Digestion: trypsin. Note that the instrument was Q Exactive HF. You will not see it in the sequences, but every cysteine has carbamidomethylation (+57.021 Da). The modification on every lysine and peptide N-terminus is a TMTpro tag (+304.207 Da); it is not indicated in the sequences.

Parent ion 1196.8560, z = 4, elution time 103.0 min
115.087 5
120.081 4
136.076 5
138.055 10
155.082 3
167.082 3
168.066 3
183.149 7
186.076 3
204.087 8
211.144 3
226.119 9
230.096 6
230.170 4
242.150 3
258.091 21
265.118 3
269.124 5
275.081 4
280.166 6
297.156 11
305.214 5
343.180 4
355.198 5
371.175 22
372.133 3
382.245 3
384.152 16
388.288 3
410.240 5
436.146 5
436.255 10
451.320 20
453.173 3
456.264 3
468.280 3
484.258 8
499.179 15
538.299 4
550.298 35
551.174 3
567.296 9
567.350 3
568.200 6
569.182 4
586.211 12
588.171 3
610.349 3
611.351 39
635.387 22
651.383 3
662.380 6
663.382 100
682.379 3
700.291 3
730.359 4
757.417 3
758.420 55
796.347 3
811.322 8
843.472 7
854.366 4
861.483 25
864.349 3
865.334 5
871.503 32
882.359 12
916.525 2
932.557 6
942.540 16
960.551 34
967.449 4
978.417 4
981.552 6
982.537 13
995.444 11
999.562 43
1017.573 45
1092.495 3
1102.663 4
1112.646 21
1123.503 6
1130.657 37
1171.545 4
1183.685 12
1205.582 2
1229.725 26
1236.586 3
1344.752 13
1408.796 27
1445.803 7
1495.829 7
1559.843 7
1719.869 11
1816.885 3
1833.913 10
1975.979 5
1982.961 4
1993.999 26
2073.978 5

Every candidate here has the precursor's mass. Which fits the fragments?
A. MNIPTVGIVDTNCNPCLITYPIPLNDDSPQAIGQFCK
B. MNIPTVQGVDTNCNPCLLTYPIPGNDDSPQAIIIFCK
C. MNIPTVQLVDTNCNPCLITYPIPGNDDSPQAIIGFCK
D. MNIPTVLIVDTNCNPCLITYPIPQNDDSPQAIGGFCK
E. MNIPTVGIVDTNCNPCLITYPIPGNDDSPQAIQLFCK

Option E: MNIPTVGIVDTNCNPCLITYPIPGNDDSPQAIQLFCK. The number of matched b and y ions is 17 for A, 9 for B, 9 for C, 8 for D and 23 for E.

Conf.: firm, 99%
Assigned peaks:
120.081 imm. F
136.076 imm. Y
155.082 internal-PG
183.149 internal-IP-CO
211.144 internal-IP
226.119 internal-PQ
230.096 internal-PC-CO
242.150 internal-IQ
258.091 internal-PC
265.118 internal-TY
269.124 internal-PGN
275.081 internal-NC
297.156 internal-PQA
305.214 cleaved tag
355.198 internal-PTVG
371.175 internal-PCL
372.133 internal-CNP
384.152 internal-PGND
410.240 internal-PQAI
436.255 b1
451.320 y1
468.280 internal-PTVGI
484.258 internal-PCLI
499.179 internal-PGNDD
538.299 internal-PQAIQ
550.298 b2
567.350 internal-PTVGIV
586.211 internal-PGNDDS
611.351 y2
635.387 a3
651.383 internal-PQAIQL
663.382 b3
758.420 y3
843.472 b5-H2O
861.483 b5
871.503 y4
932.557 a6
942.540 b6-H2O
960.551 b6
982.537 y5-NH3
999.562 y5
1017.573 b7
1102.663 a8
1112.646 y6
1130.657 b8
1183.685 y7
1229.725 b9
1344.752 b10
1408.796 y9
1445.803 b11
1495.829 y10
1559.843 b12
1719.869 b13
1816.885 b14-NH3
1833.913 b14
1975.979 y15-H2O
1993.999 y15
2073.978 b16-NH3